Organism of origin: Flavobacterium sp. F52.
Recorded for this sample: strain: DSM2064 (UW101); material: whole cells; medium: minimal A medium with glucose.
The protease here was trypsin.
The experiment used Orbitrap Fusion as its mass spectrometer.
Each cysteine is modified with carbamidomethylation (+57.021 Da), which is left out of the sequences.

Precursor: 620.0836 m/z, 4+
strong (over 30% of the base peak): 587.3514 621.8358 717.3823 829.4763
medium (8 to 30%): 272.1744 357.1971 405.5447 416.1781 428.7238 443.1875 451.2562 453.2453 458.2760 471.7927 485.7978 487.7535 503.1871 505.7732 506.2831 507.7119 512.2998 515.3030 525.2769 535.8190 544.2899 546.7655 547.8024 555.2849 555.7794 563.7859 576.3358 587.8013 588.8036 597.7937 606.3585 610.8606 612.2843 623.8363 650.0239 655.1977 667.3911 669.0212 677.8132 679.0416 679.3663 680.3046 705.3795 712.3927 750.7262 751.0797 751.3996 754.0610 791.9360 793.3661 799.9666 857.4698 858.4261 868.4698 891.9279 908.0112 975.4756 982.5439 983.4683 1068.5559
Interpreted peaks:
587.3514  y(5)
829.4763  y(7)
799.9666  y(14)++
982.5439  y(17)++
679.0416  y(18)+++
717.3823  y(19)+++
Likeliest peptide: EVVDADIHQIIEASKIEGELIR [90%]
PTMs: none
Theoretical neutral mass: 2476.3173 Da
Explained intensity: 17%
Cleavages seen: 6 of 21
Measured neutral mass: 2476.305 Da
Residues the ladder does not order: E1-V3, D6-H8, Q9-K15, I16-E17, G18-R22